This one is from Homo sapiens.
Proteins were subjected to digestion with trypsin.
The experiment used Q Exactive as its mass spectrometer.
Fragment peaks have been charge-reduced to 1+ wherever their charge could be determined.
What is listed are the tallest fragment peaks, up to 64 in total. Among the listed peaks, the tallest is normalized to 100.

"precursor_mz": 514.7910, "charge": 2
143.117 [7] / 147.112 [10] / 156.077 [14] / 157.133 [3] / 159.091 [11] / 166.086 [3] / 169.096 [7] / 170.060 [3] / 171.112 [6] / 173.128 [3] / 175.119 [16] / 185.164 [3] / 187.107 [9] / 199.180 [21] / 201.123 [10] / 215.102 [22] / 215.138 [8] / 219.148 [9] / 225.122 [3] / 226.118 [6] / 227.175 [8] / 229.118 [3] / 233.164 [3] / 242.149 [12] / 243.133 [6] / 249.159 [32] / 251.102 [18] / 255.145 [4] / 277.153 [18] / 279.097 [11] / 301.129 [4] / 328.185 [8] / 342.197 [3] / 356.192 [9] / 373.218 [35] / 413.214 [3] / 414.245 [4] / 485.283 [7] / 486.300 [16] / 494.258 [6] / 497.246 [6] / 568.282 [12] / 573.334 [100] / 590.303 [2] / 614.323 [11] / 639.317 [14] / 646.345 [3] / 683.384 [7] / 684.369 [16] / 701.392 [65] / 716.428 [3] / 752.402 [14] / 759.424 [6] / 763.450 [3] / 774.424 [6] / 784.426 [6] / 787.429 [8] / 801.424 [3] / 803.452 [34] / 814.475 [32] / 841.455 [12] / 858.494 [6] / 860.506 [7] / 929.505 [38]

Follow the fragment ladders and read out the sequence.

Precursor record: m/z 514.7910 | charge 2+ | neutral mass 1027.567 Da.

y fragments, read from the C-terminus, starting with one water and one proton (19.018):
y1 175.119: +156.101 = R
y3 373.218: +198.099 = a gap that may be P + T (this step gives no order)
y4 486.300: +113.082 = L/I
y5 573.334: +87.034 = S
y6 701.392: +128.058 = Q
y7 814.475: +113.083 = L/I
y8 929.505: +115.030 = D
From the final y ion to the full peptide (MH+): 99.07 = V

The b-ion series, read from the N-terminus, with a start of 1.007 (one proton):
b2 215.102: +214.095 = a gap that may be D + V (this step gives no order)
b3 328.185: +113.083 = L/I

So far the sequence reads VDLQSL[gap 198.099]R, with masses in place of the unread parts. Any L could be I.

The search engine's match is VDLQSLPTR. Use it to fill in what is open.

Gap 198.099 -> PT (198.100)
Total: 1027.566 Da calculated, 1027.567 Da from the precursor.

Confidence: 99%
Peak labels: y1 = 175.119, y3 = 373.218, y4 = 486.300, y5 = 573.334, y6 = 701.392, y7 = 814.475, y8 = 929.505, b2 = 215.102, b3 = 328.185, y3-NH3 = 356.192, y6-H2O = 683.384, y6-NH3 = 684.369, y6-H2O++ = 342.197, a2 = 187.107, SL-CO internal = 173.128, SL internal = 201.123, DL internal = 229.118, LQ internal = 242.149